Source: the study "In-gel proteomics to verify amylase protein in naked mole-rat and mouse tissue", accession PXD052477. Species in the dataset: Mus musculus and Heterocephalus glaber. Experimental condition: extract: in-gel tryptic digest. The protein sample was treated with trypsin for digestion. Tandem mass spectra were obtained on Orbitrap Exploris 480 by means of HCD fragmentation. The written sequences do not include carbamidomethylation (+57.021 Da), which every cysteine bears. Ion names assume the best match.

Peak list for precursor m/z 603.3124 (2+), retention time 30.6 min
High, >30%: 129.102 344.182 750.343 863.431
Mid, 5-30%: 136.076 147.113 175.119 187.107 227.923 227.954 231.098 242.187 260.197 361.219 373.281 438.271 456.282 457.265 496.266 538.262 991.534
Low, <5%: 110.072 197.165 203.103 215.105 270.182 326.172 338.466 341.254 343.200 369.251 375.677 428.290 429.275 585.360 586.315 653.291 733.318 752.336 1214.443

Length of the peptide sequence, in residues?
10 amino acid residues.

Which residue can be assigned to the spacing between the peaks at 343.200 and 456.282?
Spacing 113.082 -> leucine or isoleucine (L/I), residue mass 113.084.

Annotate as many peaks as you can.
mz,ion
750.343,y6
863.431,y7
538.262,y4
456.282,b4
187.107,a2
991.534,y8
438.271,b4-H2O
175.119,y1
136.076,imm(Y)
242.187,int KL
496.266,y8^2+
375.677,y6^2+
343.200,b3
653.291,y5
733.318,y6-NH3
341.254,int VKL
428.290,a4
215.105,b2
326.172,b3-NH3

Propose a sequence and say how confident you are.
DVKLPDAYER
P(correct): 0.99
Alternatives: none

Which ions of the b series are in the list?
b2, b3 and b4.

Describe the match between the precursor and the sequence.
From the calculated m/z, 603.3117, an error of +1.2 ppm follows.